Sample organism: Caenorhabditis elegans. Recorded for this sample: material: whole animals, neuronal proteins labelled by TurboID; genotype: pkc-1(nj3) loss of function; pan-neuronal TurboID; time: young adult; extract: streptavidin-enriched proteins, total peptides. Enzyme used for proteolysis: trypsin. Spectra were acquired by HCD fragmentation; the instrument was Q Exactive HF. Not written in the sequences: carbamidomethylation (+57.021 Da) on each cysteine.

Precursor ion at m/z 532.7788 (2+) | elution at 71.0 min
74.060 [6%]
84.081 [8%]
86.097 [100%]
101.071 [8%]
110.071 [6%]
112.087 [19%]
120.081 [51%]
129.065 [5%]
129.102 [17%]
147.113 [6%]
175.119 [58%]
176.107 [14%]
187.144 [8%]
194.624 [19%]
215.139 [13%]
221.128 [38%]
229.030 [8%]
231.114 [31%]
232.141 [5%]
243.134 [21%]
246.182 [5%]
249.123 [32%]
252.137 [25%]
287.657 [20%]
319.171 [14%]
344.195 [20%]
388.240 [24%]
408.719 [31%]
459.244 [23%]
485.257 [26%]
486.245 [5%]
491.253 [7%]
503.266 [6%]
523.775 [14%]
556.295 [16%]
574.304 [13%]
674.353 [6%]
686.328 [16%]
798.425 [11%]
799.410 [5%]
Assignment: FTLEAN(deam)GRR
ID confidence: firm, 99%
Monoisotopic mass: 1063.5411 Da; Bond coverage: 6 of 8; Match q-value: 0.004; Species: Caenorhabditis elegans; Precursor neutral mass: 1063.543 Da; Residues the ladder does not order: L3-E4, G7-R8
Identified fragments: y1 175.119, y3 388.240, y4 503.266, y4^2 252.137, y5 574.304, y5^2 287.657, y7^2 408.719, y8^2 459.244, b2 249.123, b4 491.253, y4-18 485.257, y4-17 486.245, y6-17 686.328, y7-18 798.425, y7-17 799.410, b2-18 231.114, b3-18 344.195, a2 221.128, parent-18^2 523.775, internal-TL-28 187.144, internal-TL 215.139, internal-LE 243.134, imm. T 74.060, imm. L/I 86.097, imm. R-17 112.087, imm. F 120.081